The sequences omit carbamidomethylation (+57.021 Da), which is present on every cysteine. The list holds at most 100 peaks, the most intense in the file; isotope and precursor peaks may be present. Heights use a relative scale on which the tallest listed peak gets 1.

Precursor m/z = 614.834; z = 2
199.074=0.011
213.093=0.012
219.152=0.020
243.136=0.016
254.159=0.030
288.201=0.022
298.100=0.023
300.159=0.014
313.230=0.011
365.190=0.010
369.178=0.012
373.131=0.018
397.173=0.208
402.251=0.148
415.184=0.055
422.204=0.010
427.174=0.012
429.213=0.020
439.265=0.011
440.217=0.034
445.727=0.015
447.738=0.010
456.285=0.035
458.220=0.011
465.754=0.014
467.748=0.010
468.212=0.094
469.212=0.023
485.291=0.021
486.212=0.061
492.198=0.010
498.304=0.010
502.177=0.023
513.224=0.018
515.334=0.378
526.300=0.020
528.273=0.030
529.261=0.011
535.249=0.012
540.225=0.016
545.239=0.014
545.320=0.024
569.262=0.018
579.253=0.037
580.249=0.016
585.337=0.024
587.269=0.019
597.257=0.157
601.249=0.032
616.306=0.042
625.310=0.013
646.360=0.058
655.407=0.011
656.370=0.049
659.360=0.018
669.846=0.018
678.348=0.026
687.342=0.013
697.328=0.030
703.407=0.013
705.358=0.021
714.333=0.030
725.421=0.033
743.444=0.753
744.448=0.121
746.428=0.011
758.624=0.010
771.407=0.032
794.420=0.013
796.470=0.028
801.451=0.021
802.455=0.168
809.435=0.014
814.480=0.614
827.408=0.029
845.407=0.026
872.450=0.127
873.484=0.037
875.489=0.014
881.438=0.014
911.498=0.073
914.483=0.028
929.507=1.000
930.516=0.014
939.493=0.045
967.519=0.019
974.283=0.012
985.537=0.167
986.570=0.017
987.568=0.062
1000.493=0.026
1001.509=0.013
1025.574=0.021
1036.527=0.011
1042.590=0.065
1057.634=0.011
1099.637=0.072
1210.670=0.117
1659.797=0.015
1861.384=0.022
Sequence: EGIDAEVINLR
Reliability: 99%
Modified residues: none
Calculated mass: 1227.6459 Da
Share of listed intensity explained: 65%
Bonds covered: 7 of 10
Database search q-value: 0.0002
Protein match: Pyruvate dehydrogenase E1 component subunit beta (AM587_10011938, W2HYE5)
Location: 257-267
Protein's organism: Phytophthora nicotianae
Order not fixed by the main ion series: E1-G2, E6-V7, L10-R11
Fragment matches:
* 288.201 = y2
* 402.251 = y3
* 515.334 = y4
* 743.444 = y6
* 814.480 = y7
* 929.507 = y8
* 1042.590 = y9
* 300.159 = b3
* 415.184 = b4
* 486.212 = b5
* 714.333 = b7
* 827.408 = b8
* 498.304 = y4-NH3
* 725.421 = y6-H2O
* 796.470 = y7-H2O
* 911.498 = y8-H2O
* 1025.574 = y9-NH3
* 397.173 = b4-H2O
* 468.212 = b5-H2O
* 597.257 = b6-H2O
* 1036.527 = b10-H2O
* 469.212 = b5-H2O isotope
* 744.448 = y6 isotope
* 930.516 = y8 isotope

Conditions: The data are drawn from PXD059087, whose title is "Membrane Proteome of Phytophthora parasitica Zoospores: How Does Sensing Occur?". The sample under study is from Phytophthora nicotianae. The sample: material: zoospore flagella membrane fraction; time: zoospore stage; medium: V8 liquid medium, then 2% water agar for 7 days, zoospores released in water; extract: membrane-enriched (Mem-PER), SDS-PAGE gel band in-gel tryptic digest. The peptides come from proteins digested with trypsin. What were the spectra measured on? timsTOF Pro.